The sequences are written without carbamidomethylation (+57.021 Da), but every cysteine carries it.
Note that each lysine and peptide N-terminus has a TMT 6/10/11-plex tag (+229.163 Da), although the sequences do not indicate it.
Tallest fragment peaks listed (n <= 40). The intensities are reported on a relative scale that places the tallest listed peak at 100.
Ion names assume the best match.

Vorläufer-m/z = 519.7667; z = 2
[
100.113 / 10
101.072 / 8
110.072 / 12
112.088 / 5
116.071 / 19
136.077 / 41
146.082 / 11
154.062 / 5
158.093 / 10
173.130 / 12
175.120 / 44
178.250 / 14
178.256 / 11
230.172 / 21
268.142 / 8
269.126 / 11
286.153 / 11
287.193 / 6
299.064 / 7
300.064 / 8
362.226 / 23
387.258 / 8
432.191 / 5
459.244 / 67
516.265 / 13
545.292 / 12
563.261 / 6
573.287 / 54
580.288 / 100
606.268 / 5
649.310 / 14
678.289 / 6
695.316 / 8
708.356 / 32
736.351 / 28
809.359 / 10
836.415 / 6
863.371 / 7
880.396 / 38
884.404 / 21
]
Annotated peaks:
y1: 175.120
y5: 580.288
y6: 695.316
b1: 287.193
b3: 459.244
b4: 516.265
b5: 573.287
b6: 736.351
y1-NH3: 158.093
y2-NH3: 286.153
y5-NH3: 563.261
y6-NH3: 678.289
a5: 545.292
a6: 708.356
imm. Q: 101.072
imm. R-NH3: 112.088
imm. Y: 136.077
cleaved tag: 230.172
What it could be: {"GGN[+0.9840]GGYQR": "confident"}
Monoisotopic mass: 1037.5093 Da; Precursor mass error: +9.2 ppm; Intensity explained: 64%; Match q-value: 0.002; Source protein: Uncharacterized protein (Dhaf_0281, B8G0T0); Taxon: Desulfitobacterium hafniense; Observed mass: 1037.519 Da; Order taken from the database: none

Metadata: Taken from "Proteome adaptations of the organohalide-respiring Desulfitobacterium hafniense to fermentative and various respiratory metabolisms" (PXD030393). The biological source of the sample is Desulfitobacterium hafniense DCB-2. Sample conditions: strain: DCB-2; material: cells; extract: OFF-Gel peptide fraction; fraction: 10. Proteins were digested with trypsin. Instrument used: Orbitrap Fusion Lumos. Fragmentation used: HCD.